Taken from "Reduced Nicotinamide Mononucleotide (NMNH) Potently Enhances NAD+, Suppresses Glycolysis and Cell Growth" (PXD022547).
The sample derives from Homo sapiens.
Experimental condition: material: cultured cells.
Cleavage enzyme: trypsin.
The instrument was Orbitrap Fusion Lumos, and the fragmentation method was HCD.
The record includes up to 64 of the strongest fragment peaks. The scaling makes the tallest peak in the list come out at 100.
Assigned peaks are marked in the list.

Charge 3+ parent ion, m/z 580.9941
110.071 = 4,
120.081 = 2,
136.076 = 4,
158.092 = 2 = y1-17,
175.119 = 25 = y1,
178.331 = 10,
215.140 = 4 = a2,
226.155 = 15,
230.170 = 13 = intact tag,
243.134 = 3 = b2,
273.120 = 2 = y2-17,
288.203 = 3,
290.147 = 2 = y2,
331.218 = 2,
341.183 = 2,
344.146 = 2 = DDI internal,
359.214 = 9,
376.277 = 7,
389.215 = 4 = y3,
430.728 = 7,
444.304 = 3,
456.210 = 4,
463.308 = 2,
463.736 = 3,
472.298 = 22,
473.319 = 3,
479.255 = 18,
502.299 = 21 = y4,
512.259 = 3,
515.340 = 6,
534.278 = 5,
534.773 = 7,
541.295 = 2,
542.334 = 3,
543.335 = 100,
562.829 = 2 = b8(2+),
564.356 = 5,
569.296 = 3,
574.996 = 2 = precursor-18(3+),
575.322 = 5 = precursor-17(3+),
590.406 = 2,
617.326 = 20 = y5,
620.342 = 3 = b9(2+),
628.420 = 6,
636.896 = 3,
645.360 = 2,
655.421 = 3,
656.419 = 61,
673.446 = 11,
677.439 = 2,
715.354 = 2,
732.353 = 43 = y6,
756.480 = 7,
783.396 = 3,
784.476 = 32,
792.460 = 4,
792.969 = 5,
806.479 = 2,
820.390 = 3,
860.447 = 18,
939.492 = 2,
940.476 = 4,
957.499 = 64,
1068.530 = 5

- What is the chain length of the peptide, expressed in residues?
  Residues: 13.

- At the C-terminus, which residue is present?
  R (arginine).

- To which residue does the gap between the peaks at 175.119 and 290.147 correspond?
  Here the gap is 115.028, a match for aspartate (D) with its residue mass of 115.027.

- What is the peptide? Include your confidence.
  ELALQPK(+229.16)DDIVDR
Confidence in the match: 99%

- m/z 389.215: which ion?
  You are looking at y3 at m/z 389.215, which corresponds to the last 3 residues (VDR), charge 1+.

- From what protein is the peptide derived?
  Glycine--tRNA ligase (GARS1, P41250), residues 109 to 121.

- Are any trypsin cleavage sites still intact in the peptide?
  Cleavage did not occur after K7; the total is 1.